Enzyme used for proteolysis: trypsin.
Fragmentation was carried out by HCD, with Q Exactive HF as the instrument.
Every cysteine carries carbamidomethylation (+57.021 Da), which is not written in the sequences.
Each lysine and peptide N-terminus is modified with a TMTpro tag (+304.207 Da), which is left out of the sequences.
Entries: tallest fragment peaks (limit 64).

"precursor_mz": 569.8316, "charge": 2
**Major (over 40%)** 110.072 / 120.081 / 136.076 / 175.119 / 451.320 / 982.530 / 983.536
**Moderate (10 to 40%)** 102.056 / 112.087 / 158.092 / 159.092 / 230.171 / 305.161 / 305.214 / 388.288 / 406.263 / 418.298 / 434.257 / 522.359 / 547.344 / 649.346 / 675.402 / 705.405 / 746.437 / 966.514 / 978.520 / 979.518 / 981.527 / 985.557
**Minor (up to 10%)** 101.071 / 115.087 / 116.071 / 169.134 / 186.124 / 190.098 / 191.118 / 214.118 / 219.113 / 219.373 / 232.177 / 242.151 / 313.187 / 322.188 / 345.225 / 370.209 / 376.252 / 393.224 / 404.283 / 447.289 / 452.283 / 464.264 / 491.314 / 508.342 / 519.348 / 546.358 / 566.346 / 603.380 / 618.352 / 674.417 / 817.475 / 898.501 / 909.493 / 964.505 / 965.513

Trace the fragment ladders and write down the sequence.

The precursor sits at m/z 569.8316 with charge 2+, so the neutral mass is 1137.649 Da.

Stepping through the y ions from the C-terminus, beginning from water plus a proton (19.018):
y1 175.119: +156.101 = R
y2 322.188: +147.069 = F
y3 393.224: +71.036 = A
y4 464.264: +71.040 = A
y6 705.405: +241.141 = tentatively L/I + Q, order unknown
Gap from the last y ion to MH+: 433.25 = E with the terminal +304.21

b series (read from the N-terminus; start 1.007, a proton):
b1 434.257: +433.250 = E with the terminal +304.21
b2 547.344: +113.087 = L/I
b3 675.402: +128.058 = Q
b4 746.437: +71.035 = A
b5 817.475: +71.038 = A
Between the last b ion and the whole peptide (MH+ - H2O): 303.17 = tentatively F + R, order unknown

So the match is EIQAAFR, and its mass works out to 1137.647 Da. The masses do not tell L from I, so that choice is not read from the ladders.

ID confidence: 99%
Annotated peaks:
- 175.12: y1
- 322.19: y2
- 393.22: y3
- 464.26: y4
- 705.41: y6
- 434.26: b1
- 547.34: b2
- 675.40: b3
- 746.44: b4
- 817.48: b5
- 158.09: y1-NH3
- 305.16: y2-NH3
- 406.26: a1
- 519.35: a2
- 313.19: int(IQA)
- 101.07: imm(Q)
- 102.06: imm(E)
- 112.09: imm(R-NH3)
- 120.08: imm(F)
- 305.21: cleaved tag